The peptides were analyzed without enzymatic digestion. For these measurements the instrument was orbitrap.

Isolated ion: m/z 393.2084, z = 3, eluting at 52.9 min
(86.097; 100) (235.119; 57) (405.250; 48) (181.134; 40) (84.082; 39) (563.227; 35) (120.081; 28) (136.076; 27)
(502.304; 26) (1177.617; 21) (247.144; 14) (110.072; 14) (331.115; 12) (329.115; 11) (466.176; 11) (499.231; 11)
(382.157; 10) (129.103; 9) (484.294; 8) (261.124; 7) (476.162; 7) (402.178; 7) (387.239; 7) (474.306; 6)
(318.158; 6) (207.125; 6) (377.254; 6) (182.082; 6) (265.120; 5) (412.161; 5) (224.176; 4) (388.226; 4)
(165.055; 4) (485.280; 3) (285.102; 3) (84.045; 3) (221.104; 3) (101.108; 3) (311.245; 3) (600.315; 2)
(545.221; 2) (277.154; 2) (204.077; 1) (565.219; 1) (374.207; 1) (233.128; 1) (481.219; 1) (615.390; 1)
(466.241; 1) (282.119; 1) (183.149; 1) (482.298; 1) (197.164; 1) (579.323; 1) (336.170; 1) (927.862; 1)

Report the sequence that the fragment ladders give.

The precursor m/z of 393.2084 at charge 3+ translates to a neutral mass of 1176.603 Da.

y series, C-terminal residue first, counted from water plus a proton (19.018):
y1 182.082: +163.064 = Y
y2 329.115: +147.033 = M(+15.99)
y3 466.176: +137.061 = H
y4 563.227: +97.051 = P
From the last y ion up to MH+: 614.38 = a gap (residues unknown)

b ladder, read from the N-terminal end, beginning with a proton (1.007):
b ion 405.250: +404.243 = a gap (residues unknown)
b ion 502.304: +97.054 = P
b ion 615.390: +113.086 = L/I

So far the sequence reads [gap 404.243]PLPHM(+15.99)Y, with masses in place of the unread parts. Mass does not tell L from I, so L stands for either.

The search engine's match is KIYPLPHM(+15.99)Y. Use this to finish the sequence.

KIY weighs 404.242, for the gap of 404.243.
Its calculated mass is 1176.600 Da, and the precursor gives 1176.603.

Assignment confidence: 0.99
Peak identities:
84.082  imm. K-17
86.097  imm. L/I
101.108  a1
110.072  imm. H
136.076  imm. Y
182.082  y1
207.125  internal-PH-28
224.176  b2-18
233.128  internal-YP-28
235.119  internal-PH
261.124  internal-YP
265.120  y2-64
277.154  internal-IY
282.119  y4^2
285.102  internal-HM(+15.99)
329.115  y2
374.207  internal-IYP
377.254  a3
382.157  internal-PHM(+15.99)
387.239  b3-18
388.226  b3-17
402.178  y3-64
405.250  b3
466.176  y3
474.306  a4
484.294  b4-18
485.280  b4-17
499.231  y4-64
502.304  b4
545.221  y4-18
563.227  y4
615.390  b5
1177.617  precursor